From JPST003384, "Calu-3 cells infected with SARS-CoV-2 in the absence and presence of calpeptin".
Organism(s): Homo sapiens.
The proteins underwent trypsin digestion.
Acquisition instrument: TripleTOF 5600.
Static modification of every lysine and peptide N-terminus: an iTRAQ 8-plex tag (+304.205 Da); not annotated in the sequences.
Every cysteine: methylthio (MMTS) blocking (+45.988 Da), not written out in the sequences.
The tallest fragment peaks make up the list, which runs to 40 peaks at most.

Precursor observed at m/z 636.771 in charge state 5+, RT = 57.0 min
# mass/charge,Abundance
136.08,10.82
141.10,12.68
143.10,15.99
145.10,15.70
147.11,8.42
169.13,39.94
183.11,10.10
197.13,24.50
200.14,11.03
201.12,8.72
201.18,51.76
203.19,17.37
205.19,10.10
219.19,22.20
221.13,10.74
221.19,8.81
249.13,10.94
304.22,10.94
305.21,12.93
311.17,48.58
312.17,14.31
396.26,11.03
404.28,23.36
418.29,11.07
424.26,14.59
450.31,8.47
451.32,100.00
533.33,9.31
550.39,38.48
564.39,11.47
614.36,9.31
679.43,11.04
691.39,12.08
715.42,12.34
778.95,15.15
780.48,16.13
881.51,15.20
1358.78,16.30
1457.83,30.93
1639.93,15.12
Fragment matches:
  169.13 int PV-CO
  183.11 int VT-H2O
  197.13 int PV
  201.12 int VT
  305.21 cleaved tag
  311.17 int PVN
  404.28 b1
  424.26 int PVNI
  451.32 y1
  533.33 b2
  550.39 y2
  614.36 b9++
  679.43 y3
  691.39 b4
  778.95 b12++
  780.48 y4
  881.51 y5
  1358.78 b10
  1457.83 b11
  1639.93 b13-H2O
Best hit: VETGILRPGMVVTFAPVNITTEVK
Estimated confidence: 99%
PTMs: only the fixed ones | Formula: C130[13C]14H243N35[15N]2O40S | Calculated monoisotopic mass: 3178.8249 Da | Matched intensity: 62% | Bonds covered: 12 of 23 | Taxon: Homo sapiens